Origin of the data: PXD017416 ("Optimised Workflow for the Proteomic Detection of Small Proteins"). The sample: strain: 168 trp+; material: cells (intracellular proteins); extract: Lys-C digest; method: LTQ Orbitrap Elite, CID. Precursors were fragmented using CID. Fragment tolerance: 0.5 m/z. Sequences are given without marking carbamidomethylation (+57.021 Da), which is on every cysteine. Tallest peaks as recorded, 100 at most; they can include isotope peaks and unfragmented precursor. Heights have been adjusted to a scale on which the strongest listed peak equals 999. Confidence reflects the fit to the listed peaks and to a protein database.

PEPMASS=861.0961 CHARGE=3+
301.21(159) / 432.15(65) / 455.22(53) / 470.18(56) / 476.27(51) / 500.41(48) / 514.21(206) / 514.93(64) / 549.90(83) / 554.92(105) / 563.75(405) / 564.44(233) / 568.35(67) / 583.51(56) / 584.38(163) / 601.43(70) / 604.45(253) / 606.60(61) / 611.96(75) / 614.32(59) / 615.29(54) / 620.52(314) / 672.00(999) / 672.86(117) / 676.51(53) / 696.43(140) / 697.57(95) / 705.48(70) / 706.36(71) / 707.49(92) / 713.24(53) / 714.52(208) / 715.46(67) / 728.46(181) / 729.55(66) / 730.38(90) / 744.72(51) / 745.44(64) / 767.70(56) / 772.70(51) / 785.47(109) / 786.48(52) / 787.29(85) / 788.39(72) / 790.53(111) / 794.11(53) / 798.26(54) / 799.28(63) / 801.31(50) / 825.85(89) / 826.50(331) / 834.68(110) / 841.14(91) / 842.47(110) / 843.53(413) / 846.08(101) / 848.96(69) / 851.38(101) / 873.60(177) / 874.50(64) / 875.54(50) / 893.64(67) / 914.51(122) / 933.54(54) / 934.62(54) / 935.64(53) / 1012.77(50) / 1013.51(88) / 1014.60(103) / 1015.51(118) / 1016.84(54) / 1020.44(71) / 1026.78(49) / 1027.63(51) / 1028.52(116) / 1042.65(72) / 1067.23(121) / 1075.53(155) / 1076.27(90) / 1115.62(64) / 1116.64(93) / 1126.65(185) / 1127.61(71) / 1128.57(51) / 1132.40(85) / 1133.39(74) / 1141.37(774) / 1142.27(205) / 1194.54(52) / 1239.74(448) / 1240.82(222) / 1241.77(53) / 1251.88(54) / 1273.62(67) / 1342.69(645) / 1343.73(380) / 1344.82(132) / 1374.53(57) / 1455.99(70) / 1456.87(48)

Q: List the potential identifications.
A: SGPRCGIGEIVIPENEPGSSIMPGK (almost certain)

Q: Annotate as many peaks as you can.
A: 301.21 y3 +PGK; 873.60 y9; 1116.64 y11 +NE; 1342.69 y13 +PE; 672.00 y13^2+; 834.68 y16^2+ +IVI; 1012.77 y20^2+; 785.47 b8; 914.51 b9 +E; 1027.63 b10 +I; 1126.65 b11 +V; 563.75 b11^2+; 1239.74 b12 +I; 620.52 b12^2+; 790.53 b15^2+ +PEN; 1075.53 b21^2+; 1141.37 b22^2+ +M; 846.08 b16-18^2+; 728.46 b7 or y14^2+; 786.48 b8 isotope; 874.50 y9 isotope; 1127.61 b11 isotope; 1240.82 b12 isotope; 1343.73 y13 isotope

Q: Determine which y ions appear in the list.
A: y3, y9, y11, y13, y16 and y20.

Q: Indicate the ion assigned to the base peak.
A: The peak at m/z 672.00 is y13^2+: the last 13 residues (PENEPGSSIMPGK), charge 2+.